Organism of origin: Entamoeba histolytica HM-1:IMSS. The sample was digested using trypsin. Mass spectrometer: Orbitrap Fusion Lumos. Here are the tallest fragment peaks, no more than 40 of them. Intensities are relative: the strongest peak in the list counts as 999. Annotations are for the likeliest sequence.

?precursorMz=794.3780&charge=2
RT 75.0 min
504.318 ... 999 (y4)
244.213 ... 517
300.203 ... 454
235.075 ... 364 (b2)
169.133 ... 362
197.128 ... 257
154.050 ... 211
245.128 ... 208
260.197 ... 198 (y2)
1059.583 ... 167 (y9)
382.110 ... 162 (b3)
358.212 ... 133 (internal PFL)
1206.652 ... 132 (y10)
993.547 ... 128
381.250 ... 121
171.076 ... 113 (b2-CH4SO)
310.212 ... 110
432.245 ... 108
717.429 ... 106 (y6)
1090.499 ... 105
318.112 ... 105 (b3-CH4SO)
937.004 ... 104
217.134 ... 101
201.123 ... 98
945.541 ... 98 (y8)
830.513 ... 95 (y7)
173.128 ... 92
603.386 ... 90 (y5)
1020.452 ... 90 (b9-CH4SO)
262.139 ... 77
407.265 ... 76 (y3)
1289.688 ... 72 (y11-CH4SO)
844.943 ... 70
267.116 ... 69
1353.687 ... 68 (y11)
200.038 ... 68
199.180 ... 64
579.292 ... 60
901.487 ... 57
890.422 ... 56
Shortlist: {"SM(ox)M(ox)FNDLNVPFLK": 0.99}
Modified residues: oxidation on M2 and oxidation on M3 | Calculated monoisotopic mass: 1586.7473 Da | Precursor error: -3.7 ppm | Bonds covered: 10 of 12 | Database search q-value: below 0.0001 | Precursor neutral mass: 1586.741 Da